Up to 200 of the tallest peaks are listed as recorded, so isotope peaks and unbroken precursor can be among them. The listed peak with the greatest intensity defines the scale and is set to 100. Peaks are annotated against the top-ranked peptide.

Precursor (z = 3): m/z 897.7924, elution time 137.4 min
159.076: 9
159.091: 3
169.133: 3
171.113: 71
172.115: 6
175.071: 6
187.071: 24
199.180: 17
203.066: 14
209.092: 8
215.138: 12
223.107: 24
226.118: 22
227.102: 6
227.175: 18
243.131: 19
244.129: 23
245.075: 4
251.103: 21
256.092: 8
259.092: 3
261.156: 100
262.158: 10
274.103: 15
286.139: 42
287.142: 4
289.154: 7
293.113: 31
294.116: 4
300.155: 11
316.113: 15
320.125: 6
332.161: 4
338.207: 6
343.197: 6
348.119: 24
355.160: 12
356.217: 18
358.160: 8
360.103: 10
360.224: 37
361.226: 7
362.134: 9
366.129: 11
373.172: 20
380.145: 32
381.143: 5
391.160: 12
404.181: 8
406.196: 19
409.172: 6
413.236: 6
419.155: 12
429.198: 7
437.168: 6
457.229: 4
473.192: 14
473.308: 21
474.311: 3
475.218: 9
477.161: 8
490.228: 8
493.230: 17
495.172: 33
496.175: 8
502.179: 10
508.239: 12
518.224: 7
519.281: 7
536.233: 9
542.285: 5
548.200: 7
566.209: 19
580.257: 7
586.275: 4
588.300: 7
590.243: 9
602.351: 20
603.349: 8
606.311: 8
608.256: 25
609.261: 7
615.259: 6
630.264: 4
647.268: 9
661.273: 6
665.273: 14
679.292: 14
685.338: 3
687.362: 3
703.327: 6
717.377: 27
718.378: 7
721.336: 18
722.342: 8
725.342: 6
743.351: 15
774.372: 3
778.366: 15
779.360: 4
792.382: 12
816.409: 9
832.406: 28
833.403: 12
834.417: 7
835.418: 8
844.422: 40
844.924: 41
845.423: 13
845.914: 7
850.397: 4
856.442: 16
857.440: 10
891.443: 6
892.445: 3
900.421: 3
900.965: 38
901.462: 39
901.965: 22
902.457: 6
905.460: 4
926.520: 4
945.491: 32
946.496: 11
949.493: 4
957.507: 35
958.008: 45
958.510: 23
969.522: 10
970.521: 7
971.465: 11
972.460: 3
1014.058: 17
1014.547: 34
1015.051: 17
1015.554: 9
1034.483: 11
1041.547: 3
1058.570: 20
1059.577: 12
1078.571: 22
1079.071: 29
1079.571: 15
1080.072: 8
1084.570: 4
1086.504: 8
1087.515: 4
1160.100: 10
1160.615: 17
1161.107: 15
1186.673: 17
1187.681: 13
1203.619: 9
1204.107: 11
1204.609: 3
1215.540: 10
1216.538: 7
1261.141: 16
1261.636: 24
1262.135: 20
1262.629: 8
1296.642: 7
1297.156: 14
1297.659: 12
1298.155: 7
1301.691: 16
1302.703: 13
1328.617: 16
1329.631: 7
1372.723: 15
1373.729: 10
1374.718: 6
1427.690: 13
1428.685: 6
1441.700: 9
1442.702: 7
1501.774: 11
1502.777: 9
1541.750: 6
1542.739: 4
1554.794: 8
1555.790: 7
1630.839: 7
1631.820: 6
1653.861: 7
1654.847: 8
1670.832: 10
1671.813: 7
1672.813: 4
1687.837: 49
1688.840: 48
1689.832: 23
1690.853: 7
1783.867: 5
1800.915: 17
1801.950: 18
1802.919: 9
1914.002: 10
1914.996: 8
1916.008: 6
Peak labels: 159.076 internal AD-CO, 171.113 b2, 172.115 b2 isotope, 175.071 internal DS-CO, 187.071 internal AD, 199.180 internal IL-CO, 203.066 internal DS, 223.107 internal SY-CO, 227.175 internal IL, 244.129 y2-NH3, 245.075 internal DE, 251.103 internal SY, 256.092 internal ADS-H2O, 259.092 internal EE, 261.156 y2, 262.158 y2 isotope, 274.103 internal ADS, 286.139 b3, 287.142 b3 isotope, 293.113 internal YE, 294.116 internal YE isotope, 300.155 internal IGE, 316.113 internal GEE, 338.207 internal EIL-H2O, 343.197 y3-NH3, 348.119 internal DSY-H2O, 355.160 b4-H2O, 356.217 internal EIL, 358.160 internal DEL, 360.103 internal DDE, 360.224 y3, 361.226 y3 isotope, 362.134 internal SYE-H2O, 366.129 internal DSY, 373.172 b4, 380.145 internal SYE, 406.196 internal YEI, 413.236 internal LIGE, 429.198 internal IGEE, 437.168 internal ADSY, 457.229 internal LLDD, 473.308 y4, 474.311 y4 isotope, 493.230 internal SYEI, 495.172 internal DSYE, 496.175 internal DSYE isotope, 508.239 a5, 518.224 b5-H2O, 519.281 internal YEIL, 536.233 b5, 602.351 y5, 603.349 y5 isotope, 647.268 b6-H2O, 665.273 b6, 717.377 y6, 718.378 y6 isotope, 778.366 b7, 832.406 y7, 833.403 y7 isotope, 835.418 y15-H2O 2+, 844.422 y15 2+, 844.924 y15 2+ isotope, 845.423 y15 2+ 2nd isotope, 891.443 b8, 892.445 b8 isotope, 900.965 y16 2+, 901.462 y16 2+ isotope, 901.965 y16 2+ 2nd isotope, 945.491 y8, 946.496 y8 isotope, 957.507 y17 2+, 958.008 y17 2+ isotope, 958.510 y17 2+ 2nd isotope, 1041.547 y9-NH3, 1058.570 y9, 1059.577 y9 isotope, 1078.571 y19 2+, 1079.071 y19 2+ isotope, 1079.571 y19 2+ 2nd isotope, 1080.072 y19 2+ 3rd isotope, 1160.100 y20 2+, 1186.673 y10, 1187.681 y10 isotope, 1203.619 y21 2+, 1261.141 y22 2+, 1261.636 y22 2+ isotope, 1262.135 y22 2+ 2nd isotope, 1262.629 y22 2+ 3rd isotope, 1296.642 y23 2+, 1301.691 y11, 1302.703 y11 isotope, 1372.723 y12, 1373.729 y12 isotope, 1501.774 y13, 1502.777 y13 isotope, 1687.837 y15, 1688.840 y15 isotope, 1689.832 y15 2nd isotope, 1800.915 y16, 1914.002 y17, 1914.996 y17 isotope, 1916.008 y17 2nd isotope
Peptide call: VADSYEILIGEEADKLLDDELVNK (99%)
Modified residues: none; Chemical formula: C118H191N27O44; Precursor mass error: +0.6 ppm; Share of listed intensity explained: 68%; Bonds covered: 21 of 23; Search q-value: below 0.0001; Protein match: ATP-dependent protease ATPase subunit HslU (hslU, Q5LLP0); Position in protein: 210-233; Species: Ruegeria pomeroyi; Precursor neutral mass: 2690.355 Da; Order taken from the database: G10-E11, N23-K24

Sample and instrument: Species in the dataset: Alteromonas macleodii and Ruegeria pomeroyi DSS-3. Sample conditions: strain: DSS-3; material: cells; medium: acetate. Digestion protease: trypsin. Analysis was carried out on Orbitrap Fusion.